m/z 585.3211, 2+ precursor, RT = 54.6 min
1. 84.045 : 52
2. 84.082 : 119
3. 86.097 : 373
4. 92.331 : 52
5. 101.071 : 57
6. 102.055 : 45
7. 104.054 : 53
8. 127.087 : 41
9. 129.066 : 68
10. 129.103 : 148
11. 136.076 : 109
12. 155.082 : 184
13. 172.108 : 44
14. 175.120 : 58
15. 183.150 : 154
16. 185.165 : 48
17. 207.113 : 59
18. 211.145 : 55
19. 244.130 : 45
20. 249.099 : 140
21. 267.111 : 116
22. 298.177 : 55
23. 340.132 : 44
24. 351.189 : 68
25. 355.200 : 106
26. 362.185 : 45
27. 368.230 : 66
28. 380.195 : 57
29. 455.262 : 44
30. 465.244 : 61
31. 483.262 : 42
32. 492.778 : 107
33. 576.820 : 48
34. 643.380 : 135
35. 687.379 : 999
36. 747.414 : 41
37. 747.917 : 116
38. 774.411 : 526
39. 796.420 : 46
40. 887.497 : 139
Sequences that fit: {"GAGPLSPSIQSR": "confident"}
Formula: C49H84N16O17
Mass error: +6.5 ppm
Matched intensity: 66%
Bond coverage: 6 of 11
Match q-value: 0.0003
Protein's organism: Mus musculus
Stretches of unproven order: G1-A2, P7-S11
Matched peaks: imm Q-17 (84.05), imm L/I (86.10), a2 (101.07), int(GP-28) (127.09), b2 (129.07), int(GP) (155.08), y1 (175.12), int(PL-28) (183.15), int(PL) (211.15), int(PLS) (298.18), int(GPLS) (355.20), a6 (455.26), b6-18 (465.24), b6 (483.26), y9^2+ (492.78), y6 (687.38), y7 (774.41), y8 (887.50)

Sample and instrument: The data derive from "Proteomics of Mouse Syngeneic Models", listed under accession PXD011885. The specimen is from Mus musculus. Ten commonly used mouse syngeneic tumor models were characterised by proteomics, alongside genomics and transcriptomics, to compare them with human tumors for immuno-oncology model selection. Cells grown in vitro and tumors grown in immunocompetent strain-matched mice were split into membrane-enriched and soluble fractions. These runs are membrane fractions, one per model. Recorded for this sample: strain: F9; tumor type: teratocarcinoma; extract: membrane-enriched fraction. The digestion used trypsin. Run on Q Exactive, fragmented with HCD.